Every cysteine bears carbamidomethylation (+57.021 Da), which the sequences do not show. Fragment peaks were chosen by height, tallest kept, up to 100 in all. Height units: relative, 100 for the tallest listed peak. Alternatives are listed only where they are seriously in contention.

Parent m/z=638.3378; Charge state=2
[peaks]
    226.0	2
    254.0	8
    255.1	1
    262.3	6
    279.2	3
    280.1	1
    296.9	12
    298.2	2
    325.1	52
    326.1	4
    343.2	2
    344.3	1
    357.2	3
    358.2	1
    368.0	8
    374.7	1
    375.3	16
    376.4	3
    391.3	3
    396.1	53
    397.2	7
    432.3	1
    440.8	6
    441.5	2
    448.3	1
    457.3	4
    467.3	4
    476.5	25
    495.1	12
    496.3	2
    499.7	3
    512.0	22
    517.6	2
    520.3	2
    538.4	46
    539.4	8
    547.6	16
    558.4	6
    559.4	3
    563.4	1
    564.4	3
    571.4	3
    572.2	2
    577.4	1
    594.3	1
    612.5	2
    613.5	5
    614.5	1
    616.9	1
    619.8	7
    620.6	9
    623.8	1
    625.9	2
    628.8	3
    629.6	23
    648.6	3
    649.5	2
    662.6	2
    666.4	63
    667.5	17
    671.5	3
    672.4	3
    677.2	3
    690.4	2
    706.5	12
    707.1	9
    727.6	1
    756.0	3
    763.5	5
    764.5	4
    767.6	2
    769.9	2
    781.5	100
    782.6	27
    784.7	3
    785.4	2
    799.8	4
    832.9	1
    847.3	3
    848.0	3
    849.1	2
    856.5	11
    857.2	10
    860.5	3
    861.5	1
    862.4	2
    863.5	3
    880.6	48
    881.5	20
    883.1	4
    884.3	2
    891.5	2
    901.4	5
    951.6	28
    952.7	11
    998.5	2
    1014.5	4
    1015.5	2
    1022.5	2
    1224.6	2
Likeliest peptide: (-17.03)-QAAAAVDKYLSR [very high, 99%]
Molecular formula: C56H90N16O18; Monoisotopic mass: 1274.6619 Da; Error: -0.7 ppm; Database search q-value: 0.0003; Precursor neutral mass: 1274.661 Da; Order not shown by the fragments: Q1-A2, S11-R12
Marked peaks: [(254.0, "b3"), (262.3, "y2"), (325.1, "b4"), (357.2, "y3-H2O"), (375.3, "y3"), (376.4, "y3 isotope"), (391.3, "y6++"), (396.1, "b5"), (397.2, "b5 isotope"), (440.8, "y7++"), (476.5, "y8++"), (495.1, "b6"), (496.3, "b6 isotope"), (512.0, "y9++"), (538.4, "y4"), (539.4, "y4 isotope"), (547.6, "y10++"), (629.6, "p-H2O++"), (648.6, "y5-H2O"), (666.4, "y5"), (667.5, "y5 isotope"), (763.5, "y6-H2O"), (781.5, "y6"), (782.6, "y6 isotope"), (863.5, "y7-NH3"), (880.6, "y7"), (881.5, "y7 isotope"), (901.4, "b9"), (951.6, "y8"), (952.7, "y8 isotope"), (1014.5, "b10"), (1015.5, "b10 isotope"), (1022.5, "y9")]

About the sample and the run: Origin (species): Oryza sativa. Experimental condition: material: undifferentiated cultured cells; extract: tryptic digest. Proteins were cut into peptides with trypsin. Data were collected on LTQ Orbitrap. Fragment masses are of low resolution, good to about 0.5 m/z.